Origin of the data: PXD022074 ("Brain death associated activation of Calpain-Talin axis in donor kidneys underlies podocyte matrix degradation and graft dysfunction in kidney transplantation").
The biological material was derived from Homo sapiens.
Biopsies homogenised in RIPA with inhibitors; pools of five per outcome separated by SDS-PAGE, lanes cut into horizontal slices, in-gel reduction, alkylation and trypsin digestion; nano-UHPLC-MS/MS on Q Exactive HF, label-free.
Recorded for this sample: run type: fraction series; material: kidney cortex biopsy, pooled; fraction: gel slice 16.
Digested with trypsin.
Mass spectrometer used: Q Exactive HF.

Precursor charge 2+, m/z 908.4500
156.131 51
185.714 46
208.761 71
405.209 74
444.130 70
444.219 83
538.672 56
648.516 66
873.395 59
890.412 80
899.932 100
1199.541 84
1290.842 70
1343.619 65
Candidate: TRADKEGDYYVLNGSK (confidence 90%)
Formula: C78H122N22O28 | Theoretical neutral mass: 1814.8799 Da | Error: +3.1 ppm | Backbone bonds with an ion: 4 of 15 | Protein match: Short/branched chain specific acyl-CoA dehydrogenase, mitochondrial (ACADSB, P45954) | Location: 190-205 | Taxon: Homo sapiens | Neutral mass: 1814.885 Da | Order not shown by the fragments: T1-D4, K5-D8, V11-L12, N13-K16
Matched peaks:
- y4, 405.21
- b4, 444.22
- b8, 873.40
- b10, 1199.54
- precursor-NH3(2+), 899.93